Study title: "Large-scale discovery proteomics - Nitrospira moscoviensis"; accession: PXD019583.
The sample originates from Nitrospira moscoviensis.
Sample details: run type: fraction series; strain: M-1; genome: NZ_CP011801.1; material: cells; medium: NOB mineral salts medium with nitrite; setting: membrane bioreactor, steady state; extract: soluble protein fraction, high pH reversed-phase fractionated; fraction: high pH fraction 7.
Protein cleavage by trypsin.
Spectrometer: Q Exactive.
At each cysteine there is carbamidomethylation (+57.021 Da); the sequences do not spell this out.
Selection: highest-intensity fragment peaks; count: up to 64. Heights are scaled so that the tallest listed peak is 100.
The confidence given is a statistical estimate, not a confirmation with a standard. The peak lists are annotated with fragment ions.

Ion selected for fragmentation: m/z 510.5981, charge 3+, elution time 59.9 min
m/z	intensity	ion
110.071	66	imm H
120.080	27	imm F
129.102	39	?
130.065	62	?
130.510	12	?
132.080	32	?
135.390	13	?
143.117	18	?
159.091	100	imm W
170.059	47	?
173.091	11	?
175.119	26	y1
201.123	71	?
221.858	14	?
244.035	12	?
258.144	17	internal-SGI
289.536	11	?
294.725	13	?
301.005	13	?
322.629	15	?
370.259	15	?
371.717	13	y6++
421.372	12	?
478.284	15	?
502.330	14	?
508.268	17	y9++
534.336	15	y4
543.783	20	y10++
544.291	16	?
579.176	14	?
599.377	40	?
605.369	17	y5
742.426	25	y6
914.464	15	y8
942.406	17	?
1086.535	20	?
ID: WSGIATGDHALFVR
Estimated confidence: 0.90
Other possibilities: none
Modified residues: none
Theoretical neutral mass: 1528.7787 Da
Explained intensity: 40%
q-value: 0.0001
Source protein: Glycosyl transferase, family 2 (NITMOv2_4083, A0A0K2GHR3)
Protein's organism: Nitrospira moscoviensis
Residues the ladder does not order: W1-I4, G7-D8, L11-V13